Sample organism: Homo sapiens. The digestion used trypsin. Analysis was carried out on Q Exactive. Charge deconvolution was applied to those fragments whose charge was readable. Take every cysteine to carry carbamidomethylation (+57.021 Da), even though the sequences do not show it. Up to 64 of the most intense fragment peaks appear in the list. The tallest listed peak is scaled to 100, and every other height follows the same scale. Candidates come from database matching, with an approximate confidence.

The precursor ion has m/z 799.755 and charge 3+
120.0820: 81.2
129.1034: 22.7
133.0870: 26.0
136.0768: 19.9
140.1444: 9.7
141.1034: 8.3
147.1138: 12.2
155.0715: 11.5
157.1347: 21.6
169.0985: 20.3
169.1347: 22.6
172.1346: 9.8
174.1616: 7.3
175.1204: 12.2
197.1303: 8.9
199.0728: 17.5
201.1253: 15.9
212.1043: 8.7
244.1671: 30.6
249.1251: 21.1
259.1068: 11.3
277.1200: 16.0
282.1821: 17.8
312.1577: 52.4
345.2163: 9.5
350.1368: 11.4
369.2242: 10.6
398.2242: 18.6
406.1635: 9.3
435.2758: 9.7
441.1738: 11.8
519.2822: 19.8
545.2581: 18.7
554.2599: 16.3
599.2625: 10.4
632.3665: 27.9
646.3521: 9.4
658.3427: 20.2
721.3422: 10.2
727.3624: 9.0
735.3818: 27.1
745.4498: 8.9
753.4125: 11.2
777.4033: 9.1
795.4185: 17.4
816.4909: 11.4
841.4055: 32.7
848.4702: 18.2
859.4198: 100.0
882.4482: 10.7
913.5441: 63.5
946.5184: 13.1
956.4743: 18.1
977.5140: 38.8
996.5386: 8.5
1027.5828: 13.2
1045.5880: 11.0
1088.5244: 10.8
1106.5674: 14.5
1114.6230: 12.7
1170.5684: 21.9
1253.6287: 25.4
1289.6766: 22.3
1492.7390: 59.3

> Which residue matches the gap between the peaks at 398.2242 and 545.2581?
A difference of 147.0339 is observed; it matches methionine (M) with oxidation, residue mass 147.0354.

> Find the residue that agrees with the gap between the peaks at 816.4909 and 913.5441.
With a residue mass of 97.0528, proline (P) matches the gap of 97.0532.

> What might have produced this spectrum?
FLHM[Oxidation]LSNPVDLSNPAIISSTPK (very high, 99%)

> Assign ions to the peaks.
859.4198 -> b7, 120.0820 -> imm F, 913.5441 -> y9, 312.1577 -> int PVD, 841.4055 -> b7-H2O, 244.1671 -> y2, 632.3665 -> y6, 129.1034 -> y1-H2O, 169.1347 -> int PV-CO, 1170.5684 -> b10, 169.0985 -> int PA, 658.3427 -> b5, 519.2822 -> y5, 545.2581 -> b4, 398.2242 -> b3, 956.4743 -> b8, 282.1821 -> int PAI, 795.4185 -> b7-CH4SO, 201.1253 -> int LS, 1106.5674 -> b10-CH4SO, 1027.5828 -> y10, 1114.6230 -> y11, 147.1138 -> y1, 816.4909 -> y8, 345.2163 -> y3, 727.3624 -> b6-H2O, 197.1303 -> int PV, 745.4498 -> y7, 212.1043 -> int NP, 141.1034 -> int PA-CO

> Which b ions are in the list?
b3, b4, b5, b7, b8 and b10.

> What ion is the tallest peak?
It is b7 at m/z 859.4198: the first 7 residues (FLHMLSN), charge 1+.

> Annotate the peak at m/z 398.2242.
It is b3 at m/z 398.2242: the first 3 residues (FLH), charge 1+.